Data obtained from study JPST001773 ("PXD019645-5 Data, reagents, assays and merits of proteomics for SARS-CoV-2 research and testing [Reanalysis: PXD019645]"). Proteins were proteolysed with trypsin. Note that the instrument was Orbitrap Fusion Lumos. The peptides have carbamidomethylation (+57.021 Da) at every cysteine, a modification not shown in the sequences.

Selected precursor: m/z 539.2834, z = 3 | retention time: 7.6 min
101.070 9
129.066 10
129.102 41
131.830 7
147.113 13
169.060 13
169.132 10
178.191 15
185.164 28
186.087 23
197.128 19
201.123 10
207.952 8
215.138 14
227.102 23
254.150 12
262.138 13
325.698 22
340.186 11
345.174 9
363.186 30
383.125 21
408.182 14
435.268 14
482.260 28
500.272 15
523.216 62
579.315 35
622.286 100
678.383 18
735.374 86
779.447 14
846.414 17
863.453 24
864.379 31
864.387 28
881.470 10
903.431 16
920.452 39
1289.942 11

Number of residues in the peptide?
14 residues.

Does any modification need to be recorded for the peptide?
No, there is none to report.

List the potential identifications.
ELKEPVGQIVCTDK, probability 99%

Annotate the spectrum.
y1+ (147.113) | y2+ (262.138) | y3+ (363.186) | y4+ (523.216) | y5+ (622.286) | y6+ (735.374) | y8+ (920.452) | b4+ (500.272) | b8+ (881.470) | y1-H2O+ (129.102) | y3-H2O+ (345.174) | y7-NH3+ (846.414) | y8-NH3+ (903.431) | b4-H2O+ (482.260) | b5-H2O+ (579.315) | b6-H2O+ (678.383) | b6-NH3++ (340.186) | b8-H2O+ (863.453) | a2+ (215.138) | internal PV-CO (169.132) | internal GQ (186.087) | internal PV (197.128) | internal EP (227.102) | internal PVG (254.150) | imm(Q) (101.070)

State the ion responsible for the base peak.
What appears at m/z 622.286 is y5+, namely the last 5 residues (VCTDK), charge 1+.

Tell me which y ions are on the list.
y1, y2, y3, y4, y5, y6 and y8.